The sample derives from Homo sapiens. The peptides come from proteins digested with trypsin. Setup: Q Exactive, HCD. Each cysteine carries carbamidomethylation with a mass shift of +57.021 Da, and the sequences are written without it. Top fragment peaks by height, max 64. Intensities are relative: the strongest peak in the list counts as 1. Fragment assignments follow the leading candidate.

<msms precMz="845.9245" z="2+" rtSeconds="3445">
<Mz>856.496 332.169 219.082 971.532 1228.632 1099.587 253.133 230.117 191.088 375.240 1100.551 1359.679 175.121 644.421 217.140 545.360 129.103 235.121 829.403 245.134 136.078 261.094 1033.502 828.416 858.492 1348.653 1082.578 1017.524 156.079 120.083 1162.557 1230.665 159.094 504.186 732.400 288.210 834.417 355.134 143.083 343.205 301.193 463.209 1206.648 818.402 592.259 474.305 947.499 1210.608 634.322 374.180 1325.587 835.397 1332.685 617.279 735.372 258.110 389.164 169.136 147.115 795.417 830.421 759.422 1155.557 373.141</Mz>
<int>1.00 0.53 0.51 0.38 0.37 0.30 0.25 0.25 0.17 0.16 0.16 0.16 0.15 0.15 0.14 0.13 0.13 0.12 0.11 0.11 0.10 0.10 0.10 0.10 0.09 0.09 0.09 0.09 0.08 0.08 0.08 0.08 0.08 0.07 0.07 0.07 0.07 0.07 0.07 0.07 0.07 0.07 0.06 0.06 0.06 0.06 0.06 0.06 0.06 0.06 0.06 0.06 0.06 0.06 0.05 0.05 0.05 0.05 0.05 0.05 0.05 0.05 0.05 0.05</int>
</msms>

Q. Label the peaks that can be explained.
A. 175.121 is y1 +R, 375.240 is y3 +TV, 474.305 is y4 +V, 644.421 is y6 +VA, 856.496 is y8 +PD, 971.532 is y9 +D, 1099.587 is y10 +Q, 1228.632 is y11 +E, 1359.679 is y12 +M, 219.082 is b2 +SM, 332.169 is b3 +L, 463.209 is b4 +M, 592.259 is b5 +E, 1082.578 is y10-NH3, 1210.608 is y11-H2O, 191.088 is a2, 217.140 is int(ML-CO), 230.117 is int(EQ-CO), 245.134 is int(ML), 258.110 is int(EQ), 261.094 is int(ME), 373.141 is int(EQD), 374.180 is int(LME)

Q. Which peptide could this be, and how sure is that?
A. SMLMEQDPDVAVTVR (prob. 99%)

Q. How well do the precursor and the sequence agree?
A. By calculation the m/z is 845.9106, which means an error of +16.5 ppm.

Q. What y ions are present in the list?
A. y1, y3, y4, y6, y8, y9, y10, y11 and y12.

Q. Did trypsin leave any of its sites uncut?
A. None.